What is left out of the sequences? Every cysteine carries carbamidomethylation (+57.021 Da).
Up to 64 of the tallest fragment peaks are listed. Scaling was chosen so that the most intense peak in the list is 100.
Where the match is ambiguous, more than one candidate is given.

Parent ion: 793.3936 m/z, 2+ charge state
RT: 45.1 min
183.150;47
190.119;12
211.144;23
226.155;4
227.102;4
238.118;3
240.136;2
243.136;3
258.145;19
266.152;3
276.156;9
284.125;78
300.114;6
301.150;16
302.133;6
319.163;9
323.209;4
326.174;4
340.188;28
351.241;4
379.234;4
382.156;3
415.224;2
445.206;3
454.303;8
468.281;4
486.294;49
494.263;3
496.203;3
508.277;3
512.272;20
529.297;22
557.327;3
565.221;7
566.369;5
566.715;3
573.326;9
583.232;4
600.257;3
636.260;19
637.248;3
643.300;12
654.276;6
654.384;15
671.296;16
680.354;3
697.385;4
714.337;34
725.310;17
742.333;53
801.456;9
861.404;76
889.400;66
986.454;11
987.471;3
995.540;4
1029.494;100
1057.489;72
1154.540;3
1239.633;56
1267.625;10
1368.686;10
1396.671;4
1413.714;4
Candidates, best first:
1. GGAATKAGQEDAPPSTK: 0.90
Mods: none; Elemental formula: C65H108N20O26; Precursor mass error: -1.1 ppm; Explained intensity: 31%; Protein match: Testis-specific Y-encoded-like protein 4 (TSPYL4, Q9UJ04); Taxon: Homo sapiens; Order not shown by the fragments: G1-D11, P14-K17
Interpreted peaks:
183.150;47 = none
190.119;12 = none
211.144;23 = none
226.155;4 = none
227.102;4 = none
238.118;3 = none
240.136;2 = none
243.136;3 = none
258.145;19 = none
266.152;3 = none
276.156;9 = none
284.125;78 = int(DAP)
300.114;6 = none
301.150;16 = int(GAAT)
302.133;6 = none
319.163;9 = none
323.209;4 = none
326.174;4 = none
340.188;28 = none
351.241;4 = none
379.234;4 = none
382.156;3 = none
415.224;2 = none
445.206;3 = none
454.303;8 = none
468.281;4 = none
486.294;49 = none
494.263;3 = none
496.203;3 = none
508.277;3 = none
512.272;20 = y5-NH3
529.297;22 = y5
557.327;3 = none
565.221;7 = none
566.369;5 = none
566.715;3 = none
573.326;9 = none
583.232;4 = none
600.257;3 = none
636.260;19 = none
637.248;3 = none
643.300;12 = none
654.276;6 = none
654.384;15 = none
671.296;16 = none
680.354;3 = none
697.385;4 = none
714.337;34 = none
725.310;17 = none
742.333;53 = none
801.456;9 = none
861.404;76 = none
889.400;66 = none
986.454;11 = b11
987.471;3 = none
995.540;4 = none
1029.494;100 = a12
1057.489;72 = b12
1154.540;3 = b13
1239.633;56 = none
1267.625;10 = none
1368.686;10 = none
1396.671;4 = none
1413.714;4 = none

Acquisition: Species sampled: Homo sapiens. Sample details: strain: HUDEP-2. The enzyme used for digestion was trypsin. The spectra come from Q Exactive, and fragmentation was by HCD.